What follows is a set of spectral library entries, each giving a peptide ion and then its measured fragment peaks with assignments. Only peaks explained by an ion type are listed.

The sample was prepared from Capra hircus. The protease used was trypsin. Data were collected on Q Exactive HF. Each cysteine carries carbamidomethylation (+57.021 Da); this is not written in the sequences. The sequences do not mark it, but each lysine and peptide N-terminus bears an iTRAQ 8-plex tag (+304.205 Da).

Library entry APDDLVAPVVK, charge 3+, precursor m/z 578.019
141.103 <100> internal AP-CO
169.097 <120> internal AP
169.134 <455> internal PV-CO
197.129 <300> internal PV
229.119 <35> internal DL
268.166 <52> internal VAP
305.208 <166> cleaved tag
328.112 <181> internal PDD
348.250 <43> a1
373.756 <66> y4^2
376.246 <808> b1
441.198 <34> internal PDDL
451.314 <551> y1
550.383 <449> y2
588.328 <62> b3
649.451 <121> y3
703.351 <999> b4
746.503 <239> y4
788.445 <57> a5
816.434 <519> b5
915.508 <87> b6
986.542 <47> b7
Conf.: 99%

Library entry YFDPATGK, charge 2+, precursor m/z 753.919
136.076 <92> Y immonium
305.209 <213> cleaved tag
440.279 <212> a1
451.316 <80> y1
468.272 <999> b1
508.340 <71> y2
609.386 <81> y3
680.424 <585> y4
730.366 <320> b3
777.470 <311> y5
Conf.: 99%

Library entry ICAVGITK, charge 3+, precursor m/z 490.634
129.103 <122> internal VG-CO
133.043 <463> C(cam) immonium
157.098 <84> internal VG
171.113 <114> internal AV
272.161 <54> internal GIT
390.300 <98> a1
418.293 <999> b1
451.314 <662> y1
550.330 <161> a2
552.363 <732> y2
578.323 <673> b2
621.367 <268> a3
649.361 <779> b3
720.430 <50> a4
722.465 <267> y4
748.429 <166> b4
805.450 <385> b5
Conf.: 99%

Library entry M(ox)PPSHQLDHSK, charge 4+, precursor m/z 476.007
110.071 <999> H immonium
305.209 <64> cleaved tag
451.312 <89> y1
452.242 <99> b1
494.231 <19> internal HQLD
499.750 <16> b6^2
538.343 <49> y2
582.353 <20> b3-CH4SO
613.806 <15> b8^2
675.404 <17> y3
Conf.: 98%

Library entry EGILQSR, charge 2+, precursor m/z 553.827
101.071 <276> Q immonium
102.055 <101> E immonium
112.087 <204> R-NH3 immonium
158.093 <427> y1-NH3
175.119 <999> y1
245.125 <217> y2-NH3
262.152 <175> y2
305.209 <235> cleaved tag
373.184 <184> y3-NH3
390.210 <153> y3
434.253 <426> b1
491.273 <764> b2
503.296 <347> y4
544.821 <106> precursor-H2O^2
576.364 <256> a3
604.358 <594> b3
616.374 <214> y5
655.385 <112> y6-H2O
673.401 <816> y6
717.442 <259> b4
Conf.: 99%